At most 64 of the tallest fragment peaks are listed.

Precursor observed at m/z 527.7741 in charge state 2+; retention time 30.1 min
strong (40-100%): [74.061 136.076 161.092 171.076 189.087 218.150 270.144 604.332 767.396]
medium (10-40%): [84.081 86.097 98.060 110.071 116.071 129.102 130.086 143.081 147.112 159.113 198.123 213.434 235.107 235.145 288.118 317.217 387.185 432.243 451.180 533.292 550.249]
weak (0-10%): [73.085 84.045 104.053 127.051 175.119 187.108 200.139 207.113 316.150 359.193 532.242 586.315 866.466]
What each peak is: 147.112 y_1, 218.150 y_2, 317.217 y_3, 432.243 y_4, 533.292 y_5, 604.332 y_6, 767.396 y_7, 866.466 y_8, 189.087 b_2, 129.102 y_1-H2O, 130.086 y_1-NH3, 200.139 y_2-H2O, 586.315 y_6-H2O, 171.076 b_2-H2O, 270.144 b_3-H2O, 74.061 a_1, 161.092 a_2, 159.113 internal-SV-CO, 187.108 internal-SV, 207.113 internal-YA-CO, 235.107 internal-YA, 288.118 internal-ATD, 316.150 internal-TDV, 387.185 internal-ATDV, 451.180 internal-YATD, 84.081 Imm-K-NH3, 136.076 Imm-Y
Hits:
#1 TSVYATDVAK (0.99)
Modified residues: none
Molecular formula: C46H75N11O17
Mass error: -0.6 ppm
Intensity explained: 77%
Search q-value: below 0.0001
Residues the ladder does not order: T1-S2

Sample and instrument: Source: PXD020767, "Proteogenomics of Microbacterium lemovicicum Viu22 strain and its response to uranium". Source species: Microbacterium sp. LEw-1055. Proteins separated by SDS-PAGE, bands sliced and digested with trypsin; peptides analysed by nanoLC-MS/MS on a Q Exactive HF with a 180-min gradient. Sample details: strain: Viu22. Enzyme: trypsin. The instrument was Q Exactive HF.